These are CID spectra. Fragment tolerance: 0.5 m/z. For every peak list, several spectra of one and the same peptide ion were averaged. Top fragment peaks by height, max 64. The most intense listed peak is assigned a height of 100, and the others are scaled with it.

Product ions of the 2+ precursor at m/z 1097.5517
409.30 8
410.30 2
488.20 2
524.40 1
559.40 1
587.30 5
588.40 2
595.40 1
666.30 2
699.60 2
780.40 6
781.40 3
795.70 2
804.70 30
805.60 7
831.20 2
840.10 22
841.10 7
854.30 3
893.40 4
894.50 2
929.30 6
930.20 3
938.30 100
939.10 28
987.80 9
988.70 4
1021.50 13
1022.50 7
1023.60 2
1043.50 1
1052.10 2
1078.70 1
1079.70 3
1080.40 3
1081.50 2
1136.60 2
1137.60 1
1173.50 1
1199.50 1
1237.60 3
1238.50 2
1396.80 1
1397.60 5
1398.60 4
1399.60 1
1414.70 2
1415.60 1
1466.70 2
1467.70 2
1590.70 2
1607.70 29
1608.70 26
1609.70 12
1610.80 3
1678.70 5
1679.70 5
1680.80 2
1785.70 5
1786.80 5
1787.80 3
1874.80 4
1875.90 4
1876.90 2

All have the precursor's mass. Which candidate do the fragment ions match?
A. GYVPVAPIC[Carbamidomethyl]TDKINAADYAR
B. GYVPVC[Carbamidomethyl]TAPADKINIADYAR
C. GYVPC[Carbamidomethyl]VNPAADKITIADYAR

The answer is A, GYVPVAPIC[Carbamidomethyl]TDKINAADYAR. Matched b and y ions by option: 22 for A, 10 for B and 8 for C.

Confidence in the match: 99%
Ion assignments: y17++ at 938.30 | y14++ at 804.70 | y14 at 1607.70 | y14 isotope at 1608.70 | y15++ at 840.10 | y9 at 1021.50 | y18++ at 987.80 | y3 at 409.30 | y9 isotope at 1022.50 | y7 at 780.40 | b17 at 1785.70 | b17 isotope at 1786.80 | b6 at 587.30 | y15 at 1678.70 | y15 isotope at 1679.70 | y17 at 1874.80 | y17 isotope at 1875.90 | y8 at 893.40 | y11 at 1237.60 | y7 isotope at 781.40 | a5 at 488.20 | y8 isotope at 894.50 | y11 isotope at 1238.50 | b13 at 1414.70 | y3 isotope at 410.30 | b6 isotope at 588.40 | b11 at 1173.50 | b13 isotope at 1415.60